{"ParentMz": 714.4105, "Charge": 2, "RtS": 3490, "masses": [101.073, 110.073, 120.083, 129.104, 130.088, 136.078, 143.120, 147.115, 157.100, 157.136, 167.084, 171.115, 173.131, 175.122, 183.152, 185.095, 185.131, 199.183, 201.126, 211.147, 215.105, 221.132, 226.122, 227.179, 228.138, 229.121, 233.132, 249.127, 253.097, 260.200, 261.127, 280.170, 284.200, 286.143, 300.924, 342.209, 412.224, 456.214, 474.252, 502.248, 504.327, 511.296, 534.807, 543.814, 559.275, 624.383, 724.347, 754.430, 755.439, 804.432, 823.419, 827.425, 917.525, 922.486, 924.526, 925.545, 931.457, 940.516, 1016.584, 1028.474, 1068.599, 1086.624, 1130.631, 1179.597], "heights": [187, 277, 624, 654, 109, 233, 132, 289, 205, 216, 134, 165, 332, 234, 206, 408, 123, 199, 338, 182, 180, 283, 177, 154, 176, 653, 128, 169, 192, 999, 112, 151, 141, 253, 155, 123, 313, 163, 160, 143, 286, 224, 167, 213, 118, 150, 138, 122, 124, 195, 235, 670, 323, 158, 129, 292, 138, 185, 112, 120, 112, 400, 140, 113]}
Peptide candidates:
#1 [+26.0157]-ASINVIDNAPLFK (confidence 85%)
Modified residues: an acetaldehyde adduct on the N-terminus; Calculated mass: 1426.7820 Da; Precursor error: +17.1 ppm; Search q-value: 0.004; From protein: GMP synthase [glutamine-hydrolyzing] (guaA, A0A1D2LS55); Location: 108-120; Taxon: Brochothrix thermosphacta; Neutral mass: 1426.806 Da; Order taken from the database: A1-S2, D7-A9, P10-F12
Ion assignments: 147.115 y1; 504.327 y4; 804.432 y7; 917.525 y8; 1016.584 y9; 1130.631 y10; 185.095 b2; 412.224 b4; 511.296 b5; 624.383 b6; 129.104 y1-H2O; 130.088 y1-NH3; 167.084 b2-H2O; 280.170 b3-H2O; 157.100 a2; 120.083 imm(F)

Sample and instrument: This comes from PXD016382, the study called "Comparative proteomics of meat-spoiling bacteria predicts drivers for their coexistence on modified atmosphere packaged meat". Sample conditions: material: bacterial cells; medium: meat simulation medium; time: exponential growth phase. Proteolysis was carried out with trypsin. Mass spectrometer Q Exactive HF-X, fragmentation HCD.